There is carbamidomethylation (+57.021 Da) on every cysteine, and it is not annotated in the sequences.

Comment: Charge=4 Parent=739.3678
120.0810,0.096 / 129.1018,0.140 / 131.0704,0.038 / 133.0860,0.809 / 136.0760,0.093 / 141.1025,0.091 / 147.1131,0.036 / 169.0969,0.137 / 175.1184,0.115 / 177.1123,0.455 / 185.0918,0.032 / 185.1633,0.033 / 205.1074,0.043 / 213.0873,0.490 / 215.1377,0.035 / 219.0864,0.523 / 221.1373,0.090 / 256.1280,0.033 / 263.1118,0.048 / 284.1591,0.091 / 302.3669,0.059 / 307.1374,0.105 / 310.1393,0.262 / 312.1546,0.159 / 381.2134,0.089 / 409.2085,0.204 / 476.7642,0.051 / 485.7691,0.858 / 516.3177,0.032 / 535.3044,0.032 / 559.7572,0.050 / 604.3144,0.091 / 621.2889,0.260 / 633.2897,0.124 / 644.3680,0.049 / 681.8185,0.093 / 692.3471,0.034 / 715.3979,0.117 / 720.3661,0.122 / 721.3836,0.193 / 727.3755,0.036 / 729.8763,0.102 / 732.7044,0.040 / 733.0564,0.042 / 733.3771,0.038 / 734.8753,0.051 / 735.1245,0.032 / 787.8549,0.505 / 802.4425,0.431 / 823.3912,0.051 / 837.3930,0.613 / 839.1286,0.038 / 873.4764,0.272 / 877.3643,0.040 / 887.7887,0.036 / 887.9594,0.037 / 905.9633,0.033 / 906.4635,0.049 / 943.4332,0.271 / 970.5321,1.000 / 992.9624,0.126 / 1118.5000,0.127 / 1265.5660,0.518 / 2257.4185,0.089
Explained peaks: 175.12 -> y1 | 516.32 -> y4 | 644.37 -> y5 | 715.40 -> y6 | 802.44 -> y7 | 873.48 -> y8 | 970.53 -> y9 | 485.77 -> y9^2+ | 535.30 -> y10^2+ | 877.36 -> b7 | 1118.50 -> b9 | 559.76 -> b9^2+ | 1265.57 -> b10 | 633.29 -> b10^2+ | 681.82 -> b11^2+ | 787.85 -> b13^2+ | 837.39 -> b14^2+ | 943.43 -> b16^2+ | 992.96 -> b17^2+ | 476.76 -> y9-H2O^2+ | 734.88 -> precursor-H2O^4+ | 141.10 -> PA-CO internal | 169.10 -> PA internal | 185.09 -> PD-CO internal | 213.09 -> PD internal | 256.13 -> PAS internal | 310.14 -> PPD internal | 312.15 -> PDV internal | 409.21 -> PPDV internal | 621.29 -> PPDVPD internal | 120.08 -> imm F | 735.12 -> precursor-H2O^4+ iso1
Best match: IMNHEDHLQFPPDVPDVPASAQDLIR, 0.99
Modifications: none
Chemical formula: C130H200N36O41S
Precursor mass error: +1.0 ppm
Explained intensity: 66%
From protein: Serine/threonine-protein kinase MRCK gamma (CDC42BPG, Q6DT37)
Species: Homo sapiens
Measured neutral mass: 2953.442 Da
Order taken from the database: I1-H7, L8-Q9, P12-D13, P15-D16, D23-I25

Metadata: Biological source: Homo sapiens. The sample: material: cultured breast cancer cells. Peptides were generated by digestion with trypsin. Fragmentation mode: HCD.